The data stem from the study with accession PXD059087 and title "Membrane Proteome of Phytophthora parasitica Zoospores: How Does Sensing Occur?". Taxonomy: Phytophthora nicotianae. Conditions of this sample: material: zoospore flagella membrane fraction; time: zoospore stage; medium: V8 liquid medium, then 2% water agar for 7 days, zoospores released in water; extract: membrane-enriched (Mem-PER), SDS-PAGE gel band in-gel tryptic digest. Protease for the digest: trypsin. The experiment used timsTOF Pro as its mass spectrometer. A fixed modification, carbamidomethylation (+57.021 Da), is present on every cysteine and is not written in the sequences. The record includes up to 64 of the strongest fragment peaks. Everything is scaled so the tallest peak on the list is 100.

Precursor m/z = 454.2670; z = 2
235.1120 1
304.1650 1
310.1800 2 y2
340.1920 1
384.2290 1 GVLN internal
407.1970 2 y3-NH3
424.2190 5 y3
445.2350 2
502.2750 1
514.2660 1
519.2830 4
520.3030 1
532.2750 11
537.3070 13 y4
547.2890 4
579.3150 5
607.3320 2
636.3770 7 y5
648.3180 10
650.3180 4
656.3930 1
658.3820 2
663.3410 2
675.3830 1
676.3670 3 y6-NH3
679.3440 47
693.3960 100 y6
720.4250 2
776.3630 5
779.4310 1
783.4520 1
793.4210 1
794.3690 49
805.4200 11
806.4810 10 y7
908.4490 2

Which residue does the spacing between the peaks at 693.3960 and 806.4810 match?
A residue mass of 113.0841, that of leucine or isoleucine (L/I), matches the observed gap of 113.0850.

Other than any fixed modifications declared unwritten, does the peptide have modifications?
Nope.

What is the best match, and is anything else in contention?
TLGVLNYK (99%)

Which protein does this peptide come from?
SMP-30/Gluconolactonase/LRE-like region domain-containing protein (L916_07903, W2J3P6), residues 502 to 509; the same sequence is also encoded elsewhere (other genes: 4).

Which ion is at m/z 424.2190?
At m/z 424.2190 the ion is y3, which denotes the last 3 residues (NYK), charge 1+.

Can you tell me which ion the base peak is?
m/z 693.3960 is identified as y6, representing the last 6 residues (GVLNYK), charge 1+.

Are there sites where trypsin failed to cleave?
Missed sites: 0.